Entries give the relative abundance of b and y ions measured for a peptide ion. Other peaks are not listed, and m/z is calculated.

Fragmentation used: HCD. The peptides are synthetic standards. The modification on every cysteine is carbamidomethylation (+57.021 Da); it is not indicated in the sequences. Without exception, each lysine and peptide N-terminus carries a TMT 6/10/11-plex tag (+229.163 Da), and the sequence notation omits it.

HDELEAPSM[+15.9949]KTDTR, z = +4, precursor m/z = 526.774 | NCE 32
175.119	2.0 = y1
184.118	2.0 = b1²⁺
241.632	10.0 = b2²⁺
276.167	50.0 = y2
306.153	52.0 = b3²⁺
362.695	38.0 = b4²⁺
367.229	7.0 = b1
394.211	38.0 = y8³⁺
417.890	8.0 = y9³⁺
425.253	3.0 = y5²⁺
427.216	51.0 = b5²⁺
462.735	17.0 = b6²⁺
482.256	13.0 = b2
492.241	2.0 = y4
498.771	4.0 = y6²⁺
542.287	15.0 = y7²⁺
590.813	100.0 = y8²⁺
610.310	2.0 = b12³⁺
611.299	53.0 = b3
626.332	39.0 = y9²⁺
690.853	38.0 = y10²⁺
724.383	19.0 = b4
747.395	9.0 = y11²⁺
811.917	1.0 = y12²⁺
853.425	20.0 = b5
924.462	17.0 = b6

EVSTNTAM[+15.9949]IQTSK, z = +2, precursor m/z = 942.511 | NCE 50
359.213	100.0 = b1
376.276	18.0 = y1
458.281	34.0 = b2
463.308	23.0 = y2
545.313	26.0 = b3
564.355	9.0 = y3
646.361	14.0 = b4
692.414	5.0 = y4
760.404	18.0 = b5
805.498	2.0 = y5
861.452	9.0 = b6
932.489	5.0 = b7

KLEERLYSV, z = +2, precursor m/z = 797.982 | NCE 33
205.118	10.0 = y2
368.182	4.0 = y3
479.802	4.0 = b4²⁺
557.853	67.0 = b5²⁺
587.428	28.0 = b1
614.395	18.0 = b6²⁺
637.367	39.0 = y5
695.927	64.0 = b7²⁺
700.512	10.0 = b2
739.443	53.0 = b8²⁺
766.409	100.0 = y6
829.555	81.0 = b3
895.452	8.0 = y7
958.597	22.0 = b4
1008.536	20.0 = y8

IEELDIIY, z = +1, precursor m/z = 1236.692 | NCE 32
343.254	7.0 = b1
472.297	10.0 = b2
601.339	20.0 = b3
714.424	11.0 = b4
829.450	100.0 = b5
942.535	41.0 = b6
1055.619	23.0 = b7

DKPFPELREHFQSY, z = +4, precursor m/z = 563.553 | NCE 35
182.081	30.0 = y1
269.113	21.0 = y2
345.197	8.0 = b1
351.731	12.0 = b2²⁺
397.172	1.0 = y3
400.258	2.0 = b3²⁺
473.792	18.0 = b4²⁺
481.290	4.0 = b8³⁺
522.318	1.0 = b5²⁺
524.305	15.0 = b9³⁺
540.267	2.0 = y8²⁺
569.991	100.0 = b10³⁺
586.839	33.0 = b6²⁺
619.014	41.0 = b11³⁺
643.381	2.0 = b7²⁺
661.700	28.0 = b12³⁺
690.711	4.0 = b13³⁺
721.432	1.0 = b8²⁺
785.953	1.0 = b9²⁺
854.483	5.0 = b10²⁺
928.017	1.0 = b11²⁺

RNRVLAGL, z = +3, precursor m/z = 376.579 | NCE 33
132.102	100.0 = y1
189.123	64.7 = y2
193.639	11.8 = b1²⁺
250.661	4.4 = b2²⁺
260.160	5.9 = y3
314.711	2.9 = y6²⁺
328.711	35.3 = b3²⁺
378.246	22.1 = b4²⁺
386.271	2.9 = b1
434.788	50.0 = b5²⁺
470.306	47.1 = b6²⁺
498.817	80.9 = b7²⁺
500.314	11.8 = b2
742.457	2.9 = y7
868.568	2.9 = b5

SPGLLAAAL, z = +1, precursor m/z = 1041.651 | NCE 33
203.139	1.0 = y2
317.202	88.0 = b1
414.255	2.0 = b2
458.297	1.0 = y5
471.276	25.0 = b3
584.361	95.0 = b4
697.445	100.0 = b5
725.456	37.0 = y8
768.482	99.0 = b6
839.519	80.0 = b7
910.556	44.0 = b8

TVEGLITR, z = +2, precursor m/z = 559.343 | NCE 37
175.119	51.0 = y1
276.167	6.0 = y2
331.218	17.0 = b1
389.251	3.0 = y3
430.286	10.0 = b2
502.335	2.0 = y4
616.350	63.0 = b4
688.399	16.0 = y6
729.434	100.0 = b5
787.467	28.0 = y7
842.518	36.0 = b6

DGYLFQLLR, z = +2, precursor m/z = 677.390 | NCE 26
175.119	100.0 = y1
288.203	8.0 = y2
345.197	73.0 = b1
401.287	6.0 = y3
402.219	9.0 = b2
529.346	6.0 = y4
565.282	19.0 = b3
789.498	12.0 = y6
825.434	20.0 = b5
952.561	8.0 = y7
953.493	37.0 = b6
1009.583	51.0 = y8
1066.577	40.0 = b7
1179.661	47.0 = b8

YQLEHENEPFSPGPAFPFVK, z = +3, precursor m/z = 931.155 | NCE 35
360.236	4.0 = y4²⁺
376.276	29.0 = y1
393.234	4.0 = b1
433.771	2.0 = y5²⁺
450.742	18.0 = b5²⁺
475.344	16.0 = y2
515.264	16.0 = b6²⁺
517.815	1.0 = y7²⁺
521.292	13.0 = b2
572.285	24.0 = b7²⁺
594.853	3.0 = y9²⁺
622.413	10.0 = y3
634.376	12.0 = b3
636.807	33.0 = b8²⁺
638.369	1.0 = y10²⁺
685.333	11.0 = b9²⁺
719.465	100.0 = y4
758.867	2.0 = b10²⁺
763.419	42.0 = b4
802.383	3.0 = b11²⁺
866.534	17.0 = y5
879.420	2.0 = b13²⁺
900.478	17.0 = b5
937.571	4.0 = y6
1029.520	15.0 = b6
1034.624	11.0 = y7
1091.645	9.0 = y8
1143.563	11.0 = b7
1188.698	20.0 = y9
1272.606	20.0 = b8
1275.730	4.0 = y10
1369.659	1.0 = b9
1516.727	2.0 = b10
1519.851	2.0 = y12
1603.759	2.0 = b11